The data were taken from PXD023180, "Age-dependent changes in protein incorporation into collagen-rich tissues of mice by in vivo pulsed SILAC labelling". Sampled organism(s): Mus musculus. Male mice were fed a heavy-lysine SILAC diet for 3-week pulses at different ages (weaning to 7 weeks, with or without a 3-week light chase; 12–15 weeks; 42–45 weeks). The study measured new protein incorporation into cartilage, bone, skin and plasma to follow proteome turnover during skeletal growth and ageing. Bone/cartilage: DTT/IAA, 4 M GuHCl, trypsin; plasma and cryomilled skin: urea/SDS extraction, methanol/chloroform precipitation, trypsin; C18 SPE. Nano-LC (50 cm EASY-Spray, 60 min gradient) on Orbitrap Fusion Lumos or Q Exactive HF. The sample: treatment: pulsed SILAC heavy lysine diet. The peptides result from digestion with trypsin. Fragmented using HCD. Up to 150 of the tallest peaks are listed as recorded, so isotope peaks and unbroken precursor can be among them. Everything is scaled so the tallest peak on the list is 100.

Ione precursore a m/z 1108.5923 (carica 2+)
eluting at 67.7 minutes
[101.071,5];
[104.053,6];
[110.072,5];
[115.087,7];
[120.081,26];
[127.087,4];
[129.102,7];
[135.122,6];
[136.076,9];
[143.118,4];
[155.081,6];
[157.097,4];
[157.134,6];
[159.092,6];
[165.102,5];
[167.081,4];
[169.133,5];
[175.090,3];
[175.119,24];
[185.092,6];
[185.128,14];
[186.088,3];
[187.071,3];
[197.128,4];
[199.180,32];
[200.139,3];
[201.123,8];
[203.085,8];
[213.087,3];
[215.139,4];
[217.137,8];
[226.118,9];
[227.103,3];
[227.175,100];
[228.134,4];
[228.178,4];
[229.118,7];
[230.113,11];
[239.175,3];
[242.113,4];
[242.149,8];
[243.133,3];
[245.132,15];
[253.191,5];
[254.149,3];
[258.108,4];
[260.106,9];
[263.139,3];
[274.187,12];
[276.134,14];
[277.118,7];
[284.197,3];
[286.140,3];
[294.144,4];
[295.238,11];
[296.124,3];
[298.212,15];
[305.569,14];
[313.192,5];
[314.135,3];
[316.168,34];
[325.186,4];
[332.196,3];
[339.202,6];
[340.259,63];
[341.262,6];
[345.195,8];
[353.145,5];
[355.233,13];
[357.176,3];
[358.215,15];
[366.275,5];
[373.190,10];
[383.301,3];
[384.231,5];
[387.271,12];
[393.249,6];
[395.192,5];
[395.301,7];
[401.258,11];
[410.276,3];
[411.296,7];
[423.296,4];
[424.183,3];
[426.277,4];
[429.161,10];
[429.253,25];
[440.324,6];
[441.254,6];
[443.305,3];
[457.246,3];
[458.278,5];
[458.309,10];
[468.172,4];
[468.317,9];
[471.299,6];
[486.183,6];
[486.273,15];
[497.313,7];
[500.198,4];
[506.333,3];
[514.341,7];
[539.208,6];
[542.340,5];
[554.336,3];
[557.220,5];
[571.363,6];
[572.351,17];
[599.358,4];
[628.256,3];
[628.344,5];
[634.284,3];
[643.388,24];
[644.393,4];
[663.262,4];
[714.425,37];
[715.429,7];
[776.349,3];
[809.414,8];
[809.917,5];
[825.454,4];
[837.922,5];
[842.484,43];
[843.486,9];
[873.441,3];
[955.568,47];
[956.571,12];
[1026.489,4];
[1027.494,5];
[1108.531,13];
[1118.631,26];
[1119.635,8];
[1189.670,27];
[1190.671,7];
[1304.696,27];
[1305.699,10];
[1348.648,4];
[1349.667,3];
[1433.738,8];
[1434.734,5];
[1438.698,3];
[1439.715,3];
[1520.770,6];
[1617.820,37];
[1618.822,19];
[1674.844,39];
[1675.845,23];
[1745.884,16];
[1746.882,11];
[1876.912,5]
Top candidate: LLLMAGPSEDAYLQAANALVR (very high, 99%)
Modifications: none; Elemental formula: C98H162N26O30S; Error: +1.3 ppm; Matched intensity: 70%; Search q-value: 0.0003; Taxon: Mus musculus; Stretches of unproven order: none
Fragment ions:
immonium Q: 101.071
immonium M: 104.053
internal GP-CO: 127.087
immonium Y: 136.076
internal GP: 155.081
internal PS-CO: 157.097
internal AL-CO: 157.134
internal PS-H2O: 167.081
internal MA-CO: 175.090
y1: 175.119
internal PS: 185.092
internal AL: 185.128
internal AN: 186.088
internal DA: 187.071
a2: 199.180
internal MA: 203.085
internal LM-CO: 217.137
internal AGP: 226.118
b2: 227.175
b2 M+1: 228.178
internal GPS: 242.113
internal LQ: 242.149
internal LM: 245.132
internal MAG: 260.106
y2: 274.187
internal ALV: 284.197
internal PSE-H2O: 296.124
internal PSE: 314.135
internal LMA: 316.168
b3: 340.259
b3 M+1: 341.262
internal LLM: 358.215
internal LMAG: 373.190
y3: 387.271
internal PSED: 429.161
internal LLMA: 429.253
a4: 443.305
y4: 458.309
b4: 471.299
internal PSEDA: 500.198
a5: 514.341
b5: 542.340
a6: 571.363
y5: 572.351
b6: 599.358
y6: 643.388
y6 M+1: 644.393
internal PSEDAY: 663.262
y7: 714.425
y7 M+1: 715.429
y15 2+: 809.414
y15 2+ M+1: 809.917
y8-NH3: 825.454
y16 2+: 837.922
y8: 842.484
y8 M+1: 843.486
y17 2+: 873.441
y9: 955.568
y9 M+1: 956.571
y10: 1118.631
y10 M+1: 1119.635
y11: 1189.670
y11 M+1: 1190.671
y12: 1304.696
y12 M+1: 1305.699
y13: 1433.738
y13 M+1: 1434.734
y14: 1520.770
y15: 1617.820
y15 M+1: 1618.822
y16: 1674.844
y16 M+1: 1675.845
y17: 1745.884
y17 M+1: 1746.882
y18: 1876.912